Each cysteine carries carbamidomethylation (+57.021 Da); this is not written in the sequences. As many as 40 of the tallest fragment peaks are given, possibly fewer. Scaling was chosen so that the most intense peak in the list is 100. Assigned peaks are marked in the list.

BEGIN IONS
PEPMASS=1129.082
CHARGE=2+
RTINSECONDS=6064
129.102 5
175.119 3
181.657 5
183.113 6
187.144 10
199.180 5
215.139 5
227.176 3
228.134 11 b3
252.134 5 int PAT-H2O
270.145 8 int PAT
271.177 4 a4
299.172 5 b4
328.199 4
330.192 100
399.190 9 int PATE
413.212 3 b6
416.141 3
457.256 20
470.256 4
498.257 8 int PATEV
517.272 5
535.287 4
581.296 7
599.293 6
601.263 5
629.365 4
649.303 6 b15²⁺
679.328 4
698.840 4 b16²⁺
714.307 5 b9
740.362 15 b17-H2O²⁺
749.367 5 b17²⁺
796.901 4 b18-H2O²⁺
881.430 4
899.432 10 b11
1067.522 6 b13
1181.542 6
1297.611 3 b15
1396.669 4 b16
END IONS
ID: AGVAGGGEDGKPATEVTITSVLLD (high)
Modifications: none | Monoisotopic mass: 2256.1485 Da | Matched intensity: 35% | Backbone bonds with an ion: 9 of 23 | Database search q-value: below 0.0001 | From protein: Probable peptidyl-prolyl cis-trans isomerase B (ppiB, P9WHW1) | Organism: Mycobacterium tuberculosis

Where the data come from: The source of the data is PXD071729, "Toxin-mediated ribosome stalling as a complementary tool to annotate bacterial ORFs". Sampled organism(s): Mycobacterium tuberculosis H37Rv. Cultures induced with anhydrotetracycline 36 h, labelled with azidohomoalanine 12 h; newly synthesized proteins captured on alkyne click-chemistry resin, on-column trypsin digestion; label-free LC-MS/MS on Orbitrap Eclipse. Proteins were digested with trypsin. Mass spectrometer used: Orbitrap Eclipse.